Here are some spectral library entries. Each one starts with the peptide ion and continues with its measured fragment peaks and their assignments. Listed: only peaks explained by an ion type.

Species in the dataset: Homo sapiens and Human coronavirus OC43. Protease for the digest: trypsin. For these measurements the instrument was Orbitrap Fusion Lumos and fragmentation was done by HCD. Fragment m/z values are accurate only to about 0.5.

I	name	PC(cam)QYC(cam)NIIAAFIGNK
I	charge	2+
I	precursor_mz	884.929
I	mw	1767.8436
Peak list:
  147.12   23 y(1)
  230.10   34 a(2)
  258.08   76 b(2)
  261.18   25 y(2)
  318.25   66 y(3)
  386.21   66 b(3)
  417.38   15 y(8)²⁺
  431.26   45 y(4)
  521.13   21 a(4)
  549.23   31 b(4)
  578.26   46 y(5)
  649.24   34 y(6)
  709.14   14 b(5)
  720.36   67 y(7)
  721.38   14 y(7) iso1
  823.48   41 b(6)
  833.80   100 y(8)
  936.34   51 b(7)
  946.49   26 y(9)
  1049.40   16 b(8)
  1060.93   44 y(10)
  1191.38   19 b(10)
  1220.61   42 y(11)
  1221.72   25 y(11) iso1
  1338.75   15 b(11)
  1383.75   43 y(12)
  1384.71   26 y(12) iso1
  1494.74   16 y(13)-NH3
  1511.84   29 y(13)
  1512.97   20 y(13) iso1
Estimated confidence: secure

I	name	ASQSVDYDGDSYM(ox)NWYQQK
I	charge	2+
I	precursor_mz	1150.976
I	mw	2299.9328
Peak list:
  257.19   26 y(2)-H2O
  258.20   36 y(2)-NH3
  269.18   31 b(3)-H2O
  275.23   27 y(2)
  287.17   21 b(3)
  356.20   82 b(4)-H2O
  374.22   45 b(4)
  385.24   44 y(3)-H2O
  403.22   41 y(3)
  445.21   15 a(5)
  455.22   33 b(5)-H2O
  566.25   100 y(4)
  567.37   38 y(4) iso1
  570.20   12 b(6)-H2O
  588.21   21 b(6)
  752.27   47 y(5)
  753.30   21 y(5) iso1
  866.38   41 b(8) or y(6)
  1176.42   12 y(8)
  1263.58   22 y(9)
  1435.66   32 y(11)
  1550.68   28 y(12)
  1828.60   20 y(14)
Estimated confidence: secure

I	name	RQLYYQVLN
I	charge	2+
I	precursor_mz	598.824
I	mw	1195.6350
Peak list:
  129.15   5 a(1)
  133.07   36 y(1)
  136.07   21 Imm-Y
  228.15   4 y(2)-H2O
  229.18   9 y(2)-NH3
  246.18   27 y(2)
  362.84   15 b(5)²⁺
  398.33   7 b(3)
  426.83   13 b(6)²⁺
  476.31   9 b(7)²⁺
  561.24   38 b(4)
  562.33   5 b(4) iso1
  696.38   5 a(5)
  706.28   3 b(5)-H2O
  724.27   23 b(5)
  725.28   6 b(5) iso1
  852.62   100 b(6)
  951.48   86 b(7)
  952.52   23 b(7) iso1
  1036.56   11 a(8)
  1064.59   21 b(8)
  1065.63   8 b(8) iso1
Estimated confidence: secure